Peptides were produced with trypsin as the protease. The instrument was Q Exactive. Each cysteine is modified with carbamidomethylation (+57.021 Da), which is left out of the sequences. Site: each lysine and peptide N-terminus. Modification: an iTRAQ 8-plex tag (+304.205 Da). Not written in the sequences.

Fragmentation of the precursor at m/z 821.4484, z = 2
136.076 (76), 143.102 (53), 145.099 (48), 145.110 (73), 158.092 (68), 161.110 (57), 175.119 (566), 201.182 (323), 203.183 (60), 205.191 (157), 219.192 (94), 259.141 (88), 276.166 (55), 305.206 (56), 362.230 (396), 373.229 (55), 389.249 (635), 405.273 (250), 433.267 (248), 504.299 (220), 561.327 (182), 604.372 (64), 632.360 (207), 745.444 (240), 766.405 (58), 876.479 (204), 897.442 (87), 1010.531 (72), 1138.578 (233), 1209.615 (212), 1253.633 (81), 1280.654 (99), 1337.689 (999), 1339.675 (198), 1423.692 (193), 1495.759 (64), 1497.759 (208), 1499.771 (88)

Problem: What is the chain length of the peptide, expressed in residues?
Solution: It contains 13 residues.

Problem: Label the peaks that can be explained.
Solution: y1 +R = 175.119, y2 +T = 276.166, y3 +I = 389.249, y6 +VYD = 766.405, y7 +M = 897.442, y8 +L = 1010.531, y10 +GA = 1138.578, y11 +A = 1209.615, y12 +A = 1280.654, b1 +G = 362.230, b2 +A = 433.267, b3 +A = 504.299, b4 +G = 561.327, b5 +A = 632.360, b6 +L = 745.444, b7 +M = 876.479, b10 +VYD = 1253.633, y1-17 = 158.092, y2-17 = 259.141, a2 = 405.273, immonium Y = 136.076

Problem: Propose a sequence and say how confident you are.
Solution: GAAGALMVYDITR
Confidence in the match: 0.99

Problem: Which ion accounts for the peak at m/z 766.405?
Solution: The ion y6 accounts for m/z 766.405: the last 6 residues (VYDITR), charge 1+.

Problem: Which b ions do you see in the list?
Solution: b1, b2, b3, b4, b5, b6, b7 and b10.

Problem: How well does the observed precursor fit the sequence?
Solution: Error in ppm: -2.5 (calculated m/z 821.4504).